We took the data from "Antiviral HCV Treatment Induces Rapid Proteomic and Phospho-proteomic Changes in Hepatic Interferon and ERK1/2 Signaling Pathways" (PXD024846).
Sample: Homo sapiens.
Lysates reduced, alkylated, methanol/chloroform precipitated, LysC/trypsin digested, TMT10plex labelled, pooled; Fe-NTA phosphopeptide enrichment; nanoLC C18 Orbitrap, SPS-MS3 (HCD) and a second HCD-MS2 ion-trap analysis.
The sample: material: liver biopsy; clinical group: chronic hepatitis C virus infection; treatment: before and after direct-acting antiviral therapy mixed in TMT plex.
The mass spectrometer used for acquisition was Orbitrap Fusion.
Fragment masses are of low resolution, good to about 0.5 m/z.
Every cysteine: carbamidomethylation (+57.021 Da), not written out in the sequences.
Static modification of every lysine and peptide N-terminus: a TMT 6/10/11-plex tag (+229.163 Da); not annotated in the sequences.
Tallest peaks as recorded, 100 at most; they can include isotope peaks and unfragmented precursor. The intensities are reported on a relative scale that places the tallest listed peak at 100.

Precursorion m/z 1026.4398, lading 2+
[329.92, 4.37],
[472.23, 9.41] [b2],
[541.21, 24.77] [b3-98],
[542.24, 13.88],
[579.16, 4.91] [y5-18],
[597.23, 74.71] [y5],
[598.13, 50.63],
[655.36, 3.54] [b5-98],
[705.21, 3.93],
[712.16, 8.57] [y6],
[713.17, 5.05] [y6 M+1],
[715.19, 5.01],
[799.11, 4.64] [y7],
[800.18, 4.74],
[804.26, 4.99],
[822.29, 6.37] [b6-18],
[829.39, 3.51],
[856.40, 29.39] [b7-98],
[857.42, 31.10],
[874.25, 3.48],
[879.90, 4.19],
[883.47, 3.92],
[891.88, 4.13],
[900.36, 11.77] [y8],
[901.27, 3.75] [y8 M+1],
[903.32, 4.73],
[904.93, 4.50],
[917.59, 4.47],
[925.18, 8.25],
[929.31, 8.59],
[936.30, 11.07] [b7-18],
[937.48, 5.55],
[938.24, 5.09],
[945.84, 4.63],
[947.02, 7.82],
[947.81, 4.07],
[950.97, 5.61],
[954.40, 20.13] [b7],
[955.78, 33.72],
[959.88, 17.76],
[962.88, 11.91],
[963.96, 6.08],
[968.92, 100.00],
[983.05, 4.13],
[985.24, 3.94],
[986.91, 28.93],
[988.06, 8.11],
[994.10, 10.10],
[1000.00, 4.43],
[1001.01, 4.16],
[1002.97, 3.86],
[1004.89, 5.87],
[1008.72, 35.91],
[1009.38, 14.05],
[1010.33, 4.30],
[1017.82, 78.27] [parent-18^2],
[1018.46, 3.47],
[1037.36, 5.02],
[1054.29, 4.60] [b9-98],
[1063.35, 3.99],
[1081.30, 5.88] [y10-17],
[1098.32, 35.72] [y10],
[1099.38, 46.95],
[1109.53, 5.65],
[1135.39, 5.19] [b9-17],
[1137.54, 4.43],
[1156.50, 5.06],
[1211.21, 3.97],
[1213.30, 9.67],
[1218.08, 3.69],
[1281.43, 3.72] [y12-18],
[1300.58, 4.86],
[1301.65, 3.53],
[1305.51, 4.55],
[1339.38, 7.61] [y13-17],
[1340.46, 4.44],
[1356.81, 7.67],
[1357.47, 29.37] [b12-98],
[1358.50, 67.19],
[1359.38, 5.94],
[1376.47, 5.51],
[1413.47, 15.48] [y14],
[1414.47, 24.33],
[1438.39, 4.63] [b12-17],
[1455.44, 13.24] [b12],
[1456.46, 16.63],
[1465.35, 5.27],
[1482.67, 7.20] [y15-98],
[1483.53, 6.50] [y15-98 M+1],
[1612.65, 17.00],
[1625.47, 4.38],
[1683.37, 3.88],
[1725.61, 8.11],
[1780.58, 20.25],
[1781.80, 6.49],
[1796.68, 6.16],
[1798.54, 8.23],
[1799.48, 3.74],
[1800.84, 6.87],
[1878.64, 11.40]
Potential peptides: {"LES[Phospho]GGSNPTTSDSYGDR": "99%"}
Mods: phosphorylation on S3 | Precursor mass error: -1.6 ppm | Matched intensity: 34% | Bond coverage: 7 of 16 | Protein: Protein phosphatase 1 regulatory subunit 12B (PPP1R12B, O60237) | Position in protein: 837-853 | Precursor neutral mass: 2050.865 Da | Order not fixed by the main ion series: L1-E2, G4-N7, P8-T9, S13-R17